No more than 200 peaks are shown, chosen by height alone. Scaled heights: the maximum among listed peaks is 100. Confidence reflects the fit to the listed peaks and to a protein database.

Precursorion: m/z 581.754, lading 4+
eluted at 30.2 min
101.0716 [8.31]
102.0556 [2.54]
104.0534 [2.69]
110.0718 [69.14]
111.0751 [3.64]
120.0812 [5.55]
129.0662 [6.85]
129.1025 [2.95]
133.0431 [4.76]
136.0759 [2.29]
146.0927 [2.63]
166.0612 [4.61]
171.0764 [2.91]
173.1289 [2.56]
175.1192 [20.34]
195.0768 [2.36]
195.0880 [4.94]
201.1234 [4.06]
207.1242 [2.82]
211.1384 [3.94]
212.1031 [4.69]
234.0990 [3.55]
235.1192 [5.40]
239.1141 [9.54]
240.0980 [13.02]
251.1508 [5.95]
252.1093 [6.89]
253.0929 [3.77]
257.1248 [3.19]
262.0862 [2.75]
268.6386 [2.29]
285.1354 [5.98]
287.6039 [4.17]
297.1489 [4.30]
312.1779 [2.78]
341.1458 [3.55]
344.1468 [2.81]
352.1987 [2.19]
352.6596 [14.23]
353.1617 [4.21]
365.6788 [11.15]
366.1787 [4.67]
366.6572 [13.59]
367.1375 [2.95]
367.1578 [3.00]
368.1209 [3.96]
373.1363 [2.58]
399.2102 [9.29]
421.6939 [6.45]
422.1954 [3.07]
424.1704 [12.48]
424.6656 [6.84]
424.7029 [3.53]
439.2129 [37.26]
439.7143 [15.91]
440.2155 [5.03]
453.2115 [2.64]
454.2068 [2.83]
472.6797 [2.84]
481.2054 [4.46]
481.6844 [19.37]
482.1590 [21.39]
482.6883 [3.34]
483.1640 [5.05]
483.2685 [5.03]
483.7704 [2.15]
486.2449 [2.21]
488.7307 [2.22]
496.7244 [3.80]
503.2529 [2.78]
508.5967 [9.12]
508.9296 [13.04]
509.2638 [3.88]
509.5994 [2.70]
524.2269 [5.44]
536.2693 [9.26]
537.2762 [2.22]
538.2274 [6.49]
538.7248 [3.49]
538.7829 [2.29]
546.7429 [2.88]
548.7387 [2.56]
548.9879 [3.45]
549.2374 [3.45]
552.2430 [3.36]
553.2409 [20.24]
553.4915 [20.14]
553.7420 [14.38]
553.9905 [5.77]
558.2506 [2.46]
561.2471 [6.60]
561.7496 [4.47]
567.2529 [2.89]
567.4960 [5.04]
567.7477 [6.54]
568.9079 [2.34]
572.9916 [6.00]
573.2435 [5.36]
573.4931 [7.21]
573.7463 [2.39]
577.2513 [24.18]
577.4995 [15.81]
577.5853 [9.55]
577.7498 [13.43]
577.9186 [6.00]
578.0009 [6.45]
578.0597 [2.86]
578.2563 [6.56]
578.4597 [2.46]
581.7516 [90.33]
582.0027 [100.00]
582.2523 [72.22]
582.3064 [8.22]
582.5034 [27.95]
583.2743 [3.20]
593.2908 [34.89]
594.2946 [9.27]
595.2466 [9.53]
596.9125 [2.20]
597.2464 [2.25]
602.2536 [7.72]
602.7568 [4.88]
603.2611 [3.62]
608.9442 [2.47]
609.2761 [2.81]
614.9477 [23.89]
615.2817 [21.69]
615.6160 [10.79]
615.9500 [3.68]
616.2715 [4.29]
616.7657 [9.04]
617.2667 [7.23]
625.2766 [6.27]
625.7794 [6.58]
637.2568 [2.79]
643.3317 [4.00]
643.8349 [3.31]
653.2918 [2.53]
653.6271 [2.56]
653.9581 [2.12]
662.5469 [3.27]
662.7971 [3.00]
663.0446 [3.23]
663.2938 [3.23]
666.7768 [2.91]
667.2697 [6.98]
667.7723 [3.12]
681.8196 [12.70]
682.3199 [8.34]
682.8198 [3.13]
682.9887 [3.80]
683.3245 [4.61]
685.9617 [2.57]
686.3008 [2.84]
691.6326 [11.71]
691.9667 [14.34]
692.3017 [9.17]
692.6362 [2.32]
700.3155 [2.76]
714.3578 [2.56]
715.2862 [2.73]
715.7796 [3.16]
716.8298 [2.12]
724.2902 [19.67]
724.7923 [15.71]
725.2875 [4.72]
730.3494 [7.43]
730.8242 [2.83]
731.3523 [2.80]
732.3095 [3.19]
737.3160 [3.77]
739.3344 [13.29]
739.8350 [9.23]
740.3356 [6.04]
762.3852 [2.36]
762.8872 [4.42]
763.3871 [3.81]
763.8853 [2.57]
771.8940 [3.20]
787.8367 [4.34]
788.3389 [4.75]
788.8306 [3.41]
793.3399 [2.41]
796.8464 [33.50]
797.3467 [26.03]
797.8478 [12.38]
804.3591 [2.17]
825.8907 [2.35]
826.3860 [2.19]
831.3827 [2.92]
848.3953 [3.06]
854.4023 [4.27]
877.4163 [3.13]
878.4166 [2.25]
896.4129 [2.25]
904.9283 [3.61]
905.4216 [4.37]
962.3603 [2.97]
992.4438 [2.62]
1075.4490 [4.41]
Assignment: GGHDDLHDDLQEDFHGHSHR
Estimated confidence: confident, 99%
Modified residues: none
Chemical formula: C96H134N34O35
Calculated mass: 2322.9751 Da
Share of listed intensity explained: 78%
Taxon: Homo sapiens
Neutral mass: 2322.987 Da
Order not shown by the fragments: none
Annotated peaks: 582.00 -> prec^4+ M+1; 581.75 -> prec^4+; 582.25 -> prec^4+ M+2; 110.07 -> imm H; 439.21 -> y7^2+; 593.29 -> y5; 796.85 -> y13^2+; 582.50 -> prec^4+ M+3; 797.35 -> y13^2+ M+1; 577.25 -> y14^3+; 614.95 -> y15^3+; 615.28 -> y15^3+ M+1; 482.16 -> b5; 175.12 -> y1; 553.24 -> y18^4+; 553.49 -> y18^4+ M+1; 724.29 -> b13^2+; 481.68 -> b9^2+; 439.71 -> y7^2+ M+1; 577.50 -> prec-NH3^4+; 724.79 -> b13^2+ M+1; 553.74 -> y18^4+ M+2; 691.97 -> y17^3+ M+1; 366.66 -> b7^2+; 577.75 -> prec-NH3^4+ M+1; 739.33 -> y12^2+; 681.82 -> y11^2+; 424.17 -> b8^2+; 797.85 -> y13^2+ M+2; 691.63 -> y17^3+; 365.68 -> y6^2+; 615.62 -> y15^3+ M+2; 577.59 -> y14^3+ M+1; 595.25 -> b6; 399.21 -> y3; 594.29 -> y5 M+1; 536.27 -> y4; 739.84 -> y12^2+ M+1; 692.30 -> y17^3+ M+2; 616.77 -> y10-NH3^2+; 682.32 -> y11^2+ M+1; 101.07 -> imm Q; 602.25 -> b11^2+; 730.35 -> y6; 617.27 -> y10-NH3^2+ M+1; 252.11 -> b3; 561.25 -> y9^2+; 625.78 -> y10^2+ M+1; 578.26 -> prec-NH3^4+ M+3; 567.75 -> y19^4+ M+1; 538.23 -> b10^2+; 578.00 -> prec-NH3^4+ M+2; 625.28 -> y10^2+; 740.34 -> y12^2+ M+2; 577.92 -> y14^3+ M+2; 285.14 -> int FH; 251.15 -> int LH; 553.99 -> y18^4+ M+3; 120.08 -> imm F; 483.16 -> b5 M+1; 567.50 -> y19^4+; 440.22 -> y7^2+ M+2; 195.09 -> int GH; 602.76 -> b11^2+ M+1; 788.34 -> y13-NH3^2+; 725.29 -> b13^2+ M+2; 366.18 -> int DLH; 683.32 -> y11^2+ M+3; 561.75 -> y9^2+ M+1; 481.21 -> int HDDL; 1075.45 -> b10; 787.84 -> y13-H2O^2+; 297.15 -> y5^2+; 616.27 -> y10-H2O^2+; 368.12 -> int HDD; 496.72 -> y8^2+; 253.09 -> int HD; 737.32 -> y18^3+; 615.95 -> y15^3+ M+3; 111.08 -> imm H M+1; 603.26 -> b11^2+ M+2; 234.10 -> b3-H2O; 538.72 -> b10^2+ M+1; 552.24 -> y9-H2O^2+; 732.31 -> b7; 715.78 -> b13-NH3^2+; 682.82 -> y11^2+ M+2; 877.42 -> y7; 367.16 -> b7^2+ M+1; 962.36 -> b9; 367.14 -> b4; 666.78 -> b12^2+; 567.25 -> a6; 472.68 -> b9-H2O^2+; 730.82 -> y12-NH3^2+; 344.15 -> int DDL; 731.35 -> y6 M+1; 312.18 -> y2; 715.29 -> b13-H2O^2+; 992.44 -> y8; 373.14 -> int QED; 653.63 -> y16^3+ M+1; 102.06 -> imm E; 653.29 -> y16^3+; 692.64 -> y17^3+ M+3; 268.64 -> y4^2+; 878.42 -> y7 M+1; 597.25 -> b16^3+ M+1; 537.28 -> y4 M+1; 596.91 -> b16^3+; 653.96 -> y16^3+ M+2

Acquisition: The sample was sourced from Homo sapiens. Fragmentation technique: HCD.